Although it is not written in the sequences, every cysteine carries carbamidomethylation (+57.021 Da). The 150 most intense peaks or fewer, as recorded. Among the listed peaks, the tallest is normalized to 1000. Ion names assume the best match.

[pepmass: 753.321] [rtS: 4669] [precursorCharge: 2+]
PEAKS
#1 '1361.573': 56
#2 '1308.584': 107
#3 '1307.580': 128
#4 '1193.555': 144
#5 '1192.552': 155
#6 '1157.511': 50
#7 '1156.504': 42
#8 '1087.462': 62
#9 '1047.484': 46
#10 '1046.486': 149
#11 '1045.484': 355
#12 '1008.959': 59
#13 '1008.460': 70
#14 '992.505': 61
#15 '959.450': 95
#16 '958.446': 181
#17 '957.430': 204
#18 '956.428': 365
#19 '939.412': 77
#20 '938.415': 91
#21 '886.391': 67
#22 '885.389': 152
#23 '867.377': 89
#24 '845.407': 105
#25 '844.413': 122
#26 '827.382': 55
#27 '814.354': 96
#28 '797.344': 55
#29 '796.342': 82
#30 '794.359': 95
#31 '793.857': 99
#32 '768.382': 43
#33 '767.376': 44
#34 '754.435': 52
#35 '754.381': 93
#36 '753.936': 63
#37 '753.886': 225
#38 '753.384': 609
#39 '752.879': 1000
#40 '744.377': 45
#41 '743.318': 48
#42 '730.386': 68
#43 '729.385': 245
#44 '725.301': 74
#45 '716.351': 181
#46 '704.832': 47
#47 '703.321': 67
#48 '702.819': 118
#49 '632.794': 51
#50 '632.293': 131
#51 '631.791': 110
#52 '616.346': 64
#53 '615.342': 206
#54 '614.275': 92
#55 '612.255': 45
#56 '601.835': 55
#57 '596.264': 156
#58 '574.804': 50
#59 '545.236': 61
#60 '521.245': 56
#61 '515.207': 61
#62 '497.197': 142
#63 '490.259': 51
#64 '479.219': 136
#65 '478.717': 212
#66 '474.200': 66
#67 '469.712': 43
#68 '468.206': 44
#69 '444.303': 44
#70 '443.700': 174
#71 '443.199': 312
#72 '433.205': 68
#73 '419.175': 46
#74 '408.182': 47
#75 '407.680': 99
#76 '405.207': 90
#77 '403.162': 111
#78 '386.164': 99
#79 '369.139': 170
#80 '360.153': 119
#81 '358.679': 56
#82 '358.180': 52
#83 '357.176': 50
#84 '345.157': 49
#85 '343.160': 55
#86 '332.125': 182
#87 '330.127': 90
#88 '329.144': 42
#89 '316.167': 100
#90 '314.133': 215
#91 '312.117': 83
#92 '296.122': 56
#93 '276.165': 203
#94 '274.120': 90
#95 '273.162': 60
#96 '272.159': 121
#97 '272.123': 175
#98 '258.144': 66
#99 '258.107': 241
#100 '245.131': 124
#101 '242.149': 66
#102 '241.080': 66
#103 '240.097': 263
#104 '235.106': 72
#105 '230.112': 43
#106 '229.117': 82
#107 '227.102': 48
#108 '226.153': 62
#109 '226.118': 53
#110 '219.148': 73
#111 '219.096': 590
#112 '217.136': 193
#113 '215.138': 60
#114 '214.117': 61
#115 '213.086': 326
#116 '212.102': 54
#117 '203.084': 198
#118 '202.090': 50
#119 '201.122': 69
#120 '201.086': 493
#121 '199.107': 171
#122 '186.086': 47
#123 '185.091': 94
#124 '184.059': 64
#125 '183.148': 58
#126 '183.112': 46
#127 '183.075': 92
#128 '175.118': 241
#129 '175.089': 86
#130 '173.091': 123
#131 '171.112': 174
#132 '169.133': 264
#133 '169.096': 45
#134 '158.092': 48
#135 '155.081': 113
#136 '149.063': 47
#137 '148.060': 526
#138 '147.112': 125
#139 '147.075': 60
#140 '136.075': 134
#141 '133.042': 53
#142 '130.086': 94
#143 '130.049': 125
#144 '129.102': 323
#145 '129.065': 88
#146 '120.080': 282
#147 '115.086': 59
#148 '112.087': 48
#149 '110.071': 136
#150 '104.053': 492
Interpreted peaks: y1+ +E 148.060, y2+ +A 219.096, y4+ +AE 419.175, b2+ +EQ 258.107, b4+ +EQ 515.207, b5+ +V 614.275, b6+ +E 743.318, b7+ +A 814.354, b8+ +A 885.389, b9+ +A 956.428, b10+ +M 1087.462, y1-H2O+ 130.049, y2-H2O+ 201.086, y3-H2O+ 330.127, b2-H2O+ 240.097, b2-NH3+ 241.080, b3-H2O+ 369.139, b4-H2O+ 497.197, b5-H2O+ 596.264, b6-H2O+ 725.301, b7-H2O+ 796.342, b8-H2O+ 867.377, b9-H2O+ 938.415, a2+ 230.112, AAA internal 214.117, EAA internal 272.123, AAM internal 274.120, MAE internal 332.125, EAAA internal 343.160, AAAM internal 345.157, EQV internal 357.176, QEQ internal 386.164, AMAE internal 403.162, imm. M 104.053, y1+ isotope 149.063, y2-H2O+ isotope 202.090, b7-H2O+ isotope 797.344, b8+ isotope 886.391, b9-H2O+ isotope 939.412, b9+ isotope 957.430
Top hit: EQEQVEAAAMAEAE
Confidence: almost certain
Next best: none
Mods: none
Calculated monoisotopic mass: 1504.6352 Da
Share of listed intensity explained: 32%
Backbone bonds with an ion: 10 of 13
Protein: Keratin, type II cytoskeletal 8-like (LOC115583920, A0A671XHD7)
Protein's organism: Sparus aurata
Precursor neutral mass: 1504.627 Da
Order not shown by the fragments: E1-Q2, E3-Q4, A11-E12

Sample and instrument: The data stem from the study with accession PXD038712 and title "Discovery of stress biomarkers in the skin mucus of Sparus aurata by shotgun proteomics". The sample is from Sparus aurata. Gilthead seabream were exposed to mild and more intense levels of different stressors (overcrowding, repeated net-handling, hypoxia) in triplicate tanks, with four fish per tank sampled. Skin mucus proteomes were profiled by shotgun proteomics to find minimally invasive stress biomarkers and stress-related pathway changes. Conditions of this sample: material: skin mucus; treatment: hypoxia. The digest was prepared with trypsin. Instrument of acquisition: Q Exactive.